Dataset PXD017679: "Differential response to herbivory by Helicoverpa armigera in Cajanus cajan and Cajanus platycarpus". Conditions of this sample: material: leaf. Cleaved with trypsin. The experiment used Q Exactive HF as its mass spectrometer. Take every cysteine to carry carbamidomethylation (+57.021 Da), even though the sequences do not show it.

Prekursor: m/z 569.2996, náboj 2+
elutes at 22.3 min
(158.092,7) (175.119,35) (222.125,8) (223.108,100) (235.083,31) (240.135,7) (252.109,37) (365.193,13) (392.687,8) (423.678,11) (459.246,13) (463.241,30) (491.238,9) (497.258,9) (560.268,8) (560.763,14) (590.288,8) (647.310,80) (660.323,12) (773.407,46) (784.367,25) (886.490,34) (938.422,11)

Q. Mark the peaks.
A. y1-NH3 (158.092) | y1 (175.119) | b2-NH3 (235.083) | b2 (252.109) | b3 (365.193) | y4 (497.258) | y5 (660.323) | y6 (773.407) | y7 (886.490)

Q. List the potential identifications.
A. NHLIYGQHR
Certainty: confident

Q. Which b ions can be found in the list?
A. b2 and b3.

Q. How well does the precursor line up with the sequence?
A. The deviation from the calculated m/z of 569.2992 is +0.6 ppm.

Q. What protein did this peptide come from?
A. Large ribosomal subunit protein uL2c (rpl2, A0A1D8DAX1), residues 29 to 37.

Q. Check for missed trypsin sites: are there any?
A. No, none.